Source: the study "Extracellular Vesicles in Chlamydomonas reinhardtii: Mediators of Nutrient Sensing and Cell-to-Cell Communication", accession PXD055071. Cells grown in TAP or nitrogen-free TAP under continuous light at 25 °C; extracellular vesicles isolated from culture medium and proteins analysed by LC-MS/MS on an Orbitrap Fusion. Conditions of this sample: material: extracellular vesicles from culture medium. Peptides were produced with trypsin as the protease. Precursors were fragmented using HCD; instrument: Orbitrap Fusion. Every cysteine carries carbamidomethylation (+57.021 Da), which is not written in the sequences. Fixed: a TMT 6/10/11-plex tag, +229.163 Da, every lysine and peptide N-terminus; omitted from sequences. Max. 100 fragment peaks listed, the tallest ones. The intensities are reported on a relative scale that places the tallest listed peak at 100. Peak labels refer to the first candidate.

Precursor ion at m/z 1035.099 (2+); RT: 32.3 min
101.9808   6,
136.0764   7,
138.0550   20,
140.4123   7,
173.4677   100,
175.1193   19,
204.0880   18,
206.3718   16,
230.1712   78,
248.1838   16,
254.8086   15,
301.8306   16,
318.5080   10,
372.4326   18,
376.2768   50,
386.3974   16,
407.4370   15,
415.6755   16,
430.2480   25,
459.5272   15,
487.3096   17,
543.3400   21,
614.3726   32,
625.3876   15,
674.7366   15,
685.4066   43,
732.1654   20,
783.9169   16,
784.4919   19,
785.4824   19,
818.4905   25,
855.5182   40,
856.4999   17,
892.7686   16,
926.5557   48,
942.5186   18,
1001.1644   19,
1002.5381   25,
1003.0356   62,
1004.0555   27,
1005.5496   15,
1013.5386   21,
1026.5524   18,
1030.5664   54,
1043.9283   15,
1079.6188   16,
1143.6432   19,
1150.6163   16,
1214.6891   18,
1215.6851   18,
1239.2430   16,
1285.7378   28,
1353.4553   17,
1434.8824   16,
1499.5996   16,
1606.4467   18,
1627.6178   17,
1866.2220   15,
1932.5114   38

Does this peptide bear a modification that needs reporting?
No, none.

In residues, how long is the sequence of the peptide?
The peptide is 16 residues long.

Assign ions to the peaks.
376.2768 [y1 +K]; 818.4905 [y5]; 1030.5664 [y7 +PD]; 1143.6432 [y8 +L]; 1214.6891 [y9 +A]; 1285.7378 [y10 +A]; 430.2480 [b2 +AE]; 543.3400 [b3 +L]; 614.3726 [b4 +A]; 685.4066 [b5 +A]; 784.4919 [b6 +V]; 855.5182 [b7 +A]; 926.5557 [b8 +A]; 487.3096 [y2-H2O]; 1013.5386 [y7-NH3]; 230.1712 [whole tag]; 1215.6851 [y9 13C]

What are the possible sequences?
AELAAVAALPDAELEK
How sure: 0.99

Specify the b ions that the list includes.
b2, b3, b4, b5, b6, b7 and b8.

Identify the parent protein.
Alanine--tRNA ligase (CHLRE_02g143200v5, A0A2K3E3Y9), residues 978 to 993.